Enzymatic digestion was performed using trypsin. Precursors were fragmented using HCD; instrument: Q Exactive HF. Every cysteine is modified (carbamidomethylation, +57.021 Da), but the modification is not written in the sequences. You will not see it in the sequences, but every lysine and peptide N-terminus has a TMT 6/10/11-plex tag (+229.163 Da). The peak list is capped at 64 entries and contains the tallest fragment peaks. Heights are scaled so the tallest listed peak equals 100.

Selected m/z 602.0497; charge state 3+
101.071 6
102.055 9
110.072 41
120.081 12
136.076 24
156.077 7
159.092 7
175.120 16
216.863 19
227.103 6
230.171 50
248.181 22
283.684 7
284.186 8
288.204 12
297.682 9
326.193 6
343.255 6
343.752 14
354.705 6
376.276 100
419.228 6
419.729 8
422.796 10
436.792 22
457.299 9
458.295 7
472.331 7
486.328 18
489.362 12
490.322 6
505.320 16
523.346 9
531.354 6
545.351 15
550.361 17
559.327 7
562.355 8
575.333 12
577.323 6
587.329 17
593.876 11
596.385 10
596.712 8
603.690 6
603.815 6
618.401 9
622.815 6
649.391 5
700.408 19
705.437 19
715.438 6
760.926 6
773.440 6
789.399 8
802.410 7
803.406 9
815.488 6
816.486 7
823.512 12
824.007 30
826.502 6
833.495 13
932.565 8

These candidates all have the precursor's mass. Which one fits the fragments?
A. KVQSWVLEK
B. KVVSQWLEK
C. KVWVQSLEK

KVWVQSLEK, listed as C.

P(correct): 0.99
Assignments: y1 at 376.276; cleaved tag at 230.171; b3^2 at 436.792; y4 at 705.437; b4^2 at 486.328; b5^2 at 550.361; y2 at 505.320; b2^2 at 343.752; y5 at 833.495; b6^2 at 593.876; y3 at 618.401; Imm-E at 102.055; y6 at 932.565; Imm-W at 159.092; y5-18 13C at 816.486; y5-18 at 815.488; Imm-Q at 101.071